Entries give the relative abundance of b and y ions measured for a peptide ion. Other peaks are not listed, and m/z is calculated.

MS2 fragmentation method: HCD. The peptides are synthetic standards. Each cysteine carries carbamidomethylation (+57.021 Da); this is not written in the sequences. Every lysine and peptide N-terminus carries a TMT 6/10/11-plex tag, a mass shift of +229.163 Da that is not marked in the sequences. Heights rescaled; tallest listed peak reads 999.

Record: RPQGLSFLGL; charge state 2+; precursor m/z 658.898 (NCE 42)
#1 {132.102, 240} <y1>
#2 {189.123, 310} <y2>
#3 {302.207, 50} <y3>
#4 {391.248, 170} <b5^2>
#5 {434.764, 999} <b6^2>
#6 {483.324, 20} <b2>
#7 {508.298, 589} <b7^2>
#8 {564.840, 150} <b8^2>
#9 {593.351, 90} <b9^2>
#10 {611.383, 20} <b3>
#11 {668.404, 60} <b4>
#12 {781.488, 60} <b5>
#13 {868.520, 280} <b6>
#14 {1015.589, 180} <b7>
#15 {1128.673, 20} <b8>
#16 {1185.694, 20} <b9>

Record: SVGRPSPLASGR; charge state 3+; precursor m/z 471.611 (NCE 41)
#1 {175.119, 529} <y1>
#2 {232.140, 100} <y2>
#3 {300.677, 150} <y6^2>
#4 {315.200, 380} <b4^2>
#5 {317.202, 410} <b1>
#6 {319.172, 170} <y3>
#7 {344.193, 10} <y7^2>
#8 {363.727, 100} <b5^2>
#9 {390.210, 559} <y4>
#10 {392.719, 30} <y8^2>
#11 {407.243, 340} <b6^2>
#12 {416.271, 450} <b2>
#13 {455.769, 40} <b7^2>
#14 {470.770, 20} <y9^2>
#15 {473.292, 430} <b3>
#16 {499.281, 50} <y10^2>
#17 {503.294, 390} <y5>
#18 {512.311, 260} <b8^2>
#19 {547.830, 160} <b9^2>
#20 {548.815, 90} <y11^2>
#21 {591.346, 100} <b10^2>
#22 {600.346, 969} <y6>
#23 {619.856, 150} <b11^2>
#24 {687.378, 260} <y7>
#25 {784.431, 999} <y8>
#26 {910.531, 30} <b7>
#27 {940.532, 20} <y9>
#28 {997.554, 20} <y10>

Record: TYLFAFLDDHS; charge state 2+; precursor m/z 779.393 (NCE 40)
#1 {243.109, 490} <y2>
#2 {331.218, 430} <b1>
#3 {358.136, 150} <y3>
#4 {473.163, 90} <y4>
#5 {494.281, 699} <b2>
#6 {586.247, 50} <y5>
#7 {607.365, 999} <b3>
#8 {726.872, 10} <b10^2>
#9 {733.315, 30} <y6>
#10 {754.434, 879} <b4>
#11 {804.352, 20} <y7>
#12 {825.471, 859} <b5>
#13 {951.421, 10} <y8>
#14 {972.539, 250} <b6>
#15 {1085.623, 40} <b7>
#16 {1200.650, 70} <b8>
#17 {1315.677, 100} <b9>

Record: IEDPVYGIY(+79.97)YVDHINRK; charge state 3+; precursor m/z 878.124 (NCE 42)
#1 {343.254, 280} <b1>
#2 {376.276, 360} <y1>
#3 {380.256, 20} <y4^2>
#4 {448.785, 619} <y5^2>
#5 {472.297, 260} <b2>
#6 {506.298, 50} <y6^2>
#7 {532.377, 30} <y2>
#8 {555.833, 30} <y7^2>
#9 {587.324, 999} <b3>
#10 {637.364, 20} <y8^2>
#11 {646.420, 40} <y3>
#12 {684.377, 120} <b4>
#13 {759.504, 50} <y4>
#14 {783.445, 200} <b5>
#15 {843.932, 30} <y11^2>
#16 {896.563, 240} <y5>
#17 {946.508, 60} <b6>
#18 {1003.530, 160} <b7>
#19 {1011.590, 40} <y6>
#20 {1023.524, 20} <y14^2>
#21 {1110.658, 20} <y7>
#22 {1116.614, 50} <b8>
#23 {1273.721, 40} <y8>

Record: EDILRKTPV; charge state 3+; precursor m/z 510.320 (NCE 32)
#1 {215.139, 270} <y2>
#2 {316.187, 40} <y3>
#3 {359.213, 40} <b1>
#4 {415.276, 20} <y5^2>
#5 {428.758, 70} <b5^2>
#6 {471.819, 20} <y6^2>
#7 {474.240, 559} <b2>
#8 {528.361, 999} <y7^2>
#9 {585.874, 60} <y8^2>
#10 {587.324, 100} <b3>
#11 {673.445, 30} <y4>
#12 {700.408, 40} <b4>

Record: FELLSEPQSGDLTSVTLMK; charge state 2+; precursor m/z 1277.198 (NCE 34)
#1 {376.276, 350} <y1>
#2 {377.239, 130} <b1>
#3 {506.281, 420} <b2>
#4 {507.316, 240} <y2>
#5 {619.365, 509} <b3>
#6 {620.400, 190} <y3>
#7 {721.448, 360} <y4>
#8 {732.449, 619} <b4>
#9 {803.440, 90} <y13^2>
#10 {819.481, 380} <b5>
#11 {820.516, 140} <y5>
#12 {907.548, 150} <y6>
#13 {948.524, 999} <b6>
#14 {1008.596, 130} <y7>
#15 {1024.561, 10} <y17^2>
#16 {1045.577, 30} <b7>
#17 {1121.680, 190} <y8>
#18 {1173.635, 80} <b8>
#19 {1236.707, 40} <y9>
#20 {1260.667, 40} <b9>
#21 {1293.729, 100} <y10>
#22 {1317.689, 20} <b10>
#23 {1380.761, 110} <y11>
#24 {1432.716, 110} <b11>
#25 {1508.819, 20} <y12>
#26 {1545.800, 30} <b12>
#27 {1605.872, 460} <y13>
#28 {1646.848, 20} <b13>
#29 {1734.915, 30} <y14>
#30 {1821.947, 60} <y15>
#31 {1832.948, 10} <b15>
#32 {1935.031, 20} <y16>

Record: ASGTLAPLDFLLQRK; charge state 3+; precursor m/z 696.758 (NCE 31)
#1 {301.207, 100} <b1>
#2 {330.721, 10} <y3^2>
#3 {376.276, 80} <y1>
#4 {387.263, 10} <y4^2>
#5 {388.239, 40} <b2>
#6 {443.805, 10} <y5^2>
#7 {445.261, 20} <b3>
#8 {517.340, 999} <y6^2>
#9 {546.308, 70} <b4>
#10 {574.853, 20} <y7^2>
#11 {631.395, 20} <y8^2>
#12 {659.393, 130} <b5>
#13 {679.922, 150} <y9^2>
#14 {715.440, 80} <y10^2>
#15 {730.430, 330} <b6>
#16 {771.982, 60} <y11^2>
#17 {773.519, 20} <y4>
#18 {822.506, 30} <y12^2>
#19 {851.017, 80} <y13^2>
#20 {856.998, 50} <b14^2>
#21 {886.604, 20} <y5>
#22 {894.533, 210} <y14^2>
#23 {940.567, 20} <b8>
#24 {1033.672, 30} <y6>
#25 {1055.593, 400} <b9>
#26 {1148.699, 20} <y7>
#27 {1202.662, 40} <b10>
#28 {1358.836, 70} <y9>
#29 {1428.830, 10} <b12>

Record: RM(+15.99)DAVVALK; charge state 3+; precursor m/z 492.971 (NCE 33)
#1 {324.670, 999} <b3^2>
#2 {360.189, 272} <b4^2>
#3 {376.276, 818} <y1>
#4 {409.723, 363} <b5^2>
#5 {459.257, 363} <b6^2>
#6 {489.360, 818} <y2>
#7 {494.776, 272} <b7^2>
#8 {551.318, 91} <b8^2>
#9 {560.397, 999} <y3>
#10 {659.465, 454} <y4>
#11 {758.534, 91} <y5>
#12 {818.439, 91} <b5>
#13 {829.571, 409} <y6>
#14 {944.598, 45} <y7>